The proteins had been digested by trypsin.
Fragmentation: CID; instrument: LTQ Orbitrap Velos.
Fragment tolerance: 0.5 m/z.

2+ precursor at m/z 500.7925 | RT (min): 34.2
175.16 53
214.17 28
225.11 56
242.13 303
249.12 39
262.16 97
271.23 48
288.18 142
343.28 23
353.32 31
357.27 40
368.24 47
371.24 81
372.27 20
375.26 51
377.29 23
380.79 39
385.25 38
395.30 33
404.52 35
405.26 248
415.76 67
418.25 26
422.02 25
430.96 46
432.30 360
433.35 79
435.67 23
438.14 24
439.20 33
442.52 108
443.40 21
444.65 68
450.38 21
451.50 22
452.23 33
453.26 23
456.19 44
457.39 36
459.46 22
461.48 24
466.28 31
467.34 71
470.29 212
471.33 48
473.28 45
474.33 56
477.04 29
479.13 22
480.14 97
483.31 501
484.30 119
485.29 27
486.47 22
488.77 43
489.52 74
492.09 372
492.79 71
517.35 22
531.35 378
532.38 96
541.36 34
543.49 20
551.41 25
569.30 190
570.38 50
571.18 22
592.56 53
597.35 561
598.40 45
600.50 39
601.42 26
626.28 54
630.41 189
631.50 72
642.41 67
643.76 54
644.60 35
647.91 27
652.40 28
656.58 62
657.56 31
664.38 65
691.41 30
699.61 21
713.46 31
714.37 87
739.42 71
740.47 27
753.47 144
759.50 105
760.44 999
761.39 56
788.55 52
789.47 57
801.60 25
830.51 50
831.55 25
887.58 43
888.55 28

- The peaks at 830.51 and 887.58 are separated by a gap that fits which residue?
  Observed difference: 57.07. Matching residue: glycine (G). Residue mass: 57.02.

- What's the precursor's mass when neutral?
  It comes to 999.570 Da, via (m/z − 1.00728) × 2.

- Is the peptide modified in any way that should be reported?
  No, none.

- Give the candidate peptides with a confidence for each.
  LGAEVVGISR
Chance of being right: 0.99

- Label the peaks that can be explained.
  175.16,y1 +R
262.16,y2 +S
375.26,y3 +I
432.30,y4 +G
531.35,y5 +V
630.41,y6 +V
759.50,y7 +E
830.51,y8 +A
887.58,y9 +G
242.13,b3 +LGA
371.24,b4 +E
470.29,b5 +V
569.30,b6 +V
626.28,b7 +G
739.42,b8 +I
357.27,y3-H2O
452.23,b5-H2O
551.41,b6-H2O
214.17,a3
492.09,prec-H2O²⁺
372.27,b4+i
433.35,y4+i
471.33,b5+i
532.38,y5+i
570.38,b6+i
631.50,y6+i
740.47,b8+i
831.55,y8+i
888.55,y9+i

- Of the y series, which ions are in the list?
  y1, y2, y3, y4, y5, y6, y7, y8 and y9.

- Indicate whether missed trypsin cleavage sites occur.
  The peptide contains none.